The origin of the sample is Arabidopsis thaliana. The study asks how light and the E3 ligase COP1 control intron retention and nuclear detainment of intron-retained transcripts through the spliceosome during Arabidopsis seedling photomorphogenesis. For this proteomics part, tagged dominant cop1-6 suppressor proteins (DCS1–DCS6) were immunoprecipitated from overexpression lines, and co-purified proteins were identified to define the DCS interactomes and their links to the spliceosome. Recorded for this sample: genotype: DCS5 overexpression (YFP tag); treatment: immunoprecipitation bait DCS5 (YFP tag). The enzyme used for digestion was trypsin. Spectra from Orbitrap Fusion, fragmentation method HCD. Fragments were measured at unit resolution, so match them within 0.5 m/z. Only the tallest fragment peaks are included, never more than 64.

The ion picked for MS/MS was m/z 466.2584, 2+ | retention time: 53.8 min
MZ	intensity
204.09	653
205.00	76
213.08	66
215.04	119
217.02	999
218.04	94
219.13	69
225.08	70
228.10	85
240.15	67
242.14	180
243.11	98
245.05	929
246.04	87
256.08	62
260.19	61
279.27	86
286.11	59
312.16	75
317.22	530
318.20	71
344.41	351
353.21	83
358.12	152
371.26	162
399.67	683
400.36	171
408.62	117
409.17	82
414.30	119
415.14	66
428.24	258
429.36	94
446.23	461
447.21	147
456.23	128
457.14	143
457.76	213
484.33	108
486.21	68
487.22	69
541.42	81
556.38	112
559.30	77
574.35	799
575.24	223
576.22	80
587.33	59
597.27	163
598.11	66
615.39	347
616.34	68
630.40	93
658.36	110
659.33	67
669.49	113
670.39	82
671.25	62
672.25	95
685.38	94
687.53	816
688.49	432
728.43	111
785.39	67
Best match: DELKEIGK
Confidence: 99%
Other candidates: n/a
Mods: none; Mass error: +0.0 ppm; Share of listed intensity explained: 64%; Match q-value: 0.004; Termini: one end was not made by the enzyme; Residues whose order the peaks leave open: D1-E2
Fragment assignments:
- y2, 204.09
- y3, 317.22
- y4, 446.23
- y5, 574.35
- y6, 687.53
- y6++, 344.41
- b2, 245.05
- b3, 358.12
- b4, 486.21
- b5, 615.39
- b6, 728.43
- b7, 785.39
- y4-H2O, 428.24
- b5-H2O, 597.27
- a2, 217.02
- a5, 587.33
- prec-H2O++, 457.14
- y4-H2O isotope, 429.36
- y4 isotope, 447.21
- y5 isotope, 575.24
- b5-H2O isotope, 598.11
- b5 isotope, 616.34
- y6 isotope, 688.49